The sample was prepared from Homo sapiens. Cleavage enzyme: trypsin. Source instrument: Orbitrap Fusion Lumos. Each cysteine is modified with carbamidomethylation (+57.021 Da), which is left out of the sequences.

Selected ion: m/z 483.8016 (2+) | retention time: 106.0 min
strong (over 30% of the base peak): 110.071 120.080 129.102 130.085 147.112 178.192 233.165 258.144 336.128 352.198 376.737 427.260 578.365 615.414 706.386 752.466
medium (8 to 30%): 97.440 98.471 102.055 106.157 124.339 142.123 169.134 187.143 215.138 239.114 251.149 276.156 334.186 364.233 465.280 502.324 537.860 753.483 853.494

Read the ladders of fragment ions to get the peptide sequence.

For the precursor at m/z 483.8016 in charge state 2+, the neutral mass is 965.589 Da.

y ladder (C-terminus first), start = water + proton (19.018):
y1 147.112: +128.094 = K
y2 276.156: +129.044 = E
y4 502.324: +226.168 = maybe L/I + L/I
y5 615.414: +113.090 = L/I
y6 752.466: +137.052 = H
Final y -> MH+: 214.13 = a gap that fits L/I + T (order open)

b-ion ladder, read starting at the N-terminus, from a single proton (1.007):
b2 215.138: +214.131 = a gap that fits L/I + T (order open)
b3 352.198: +137.060 = H
b4 465.280: +113.082 = L/I
b5 578.365: +113.085 = L/I
Last b ion to MH+ minus water: 370.22 = unidentified residues

The complement of y 276.156 lies 113.08 from b 578.365: L/I

Result: [214.131 Da]HLLLEK, incomplete where a mass is shown. Mass does not tell L from I, so L stands for either.

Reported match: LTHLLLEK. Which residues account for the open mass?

214.131 = LT (calculated 214.132)
Calculated mass 965.591 Da; observed 965.589 Da.

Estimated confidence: 99%
Explained peaks:
376.737  y6^2+
147.112  y1
110.071  immonium H
752.466  y6
352.198  b3
615.414  y5
129.102  y1-H2O
130.085  y1-NH3
427.260  y7^2+
258.144  y2-H2O
578.365  b5
502.324  y4
465.280  b4
251.149  internal HL
187.143  a2
215.138  b2
364.233  internal HLL
239.114  internal TH
102.055  immonium E
276.156  y2
334.186  b3-H2O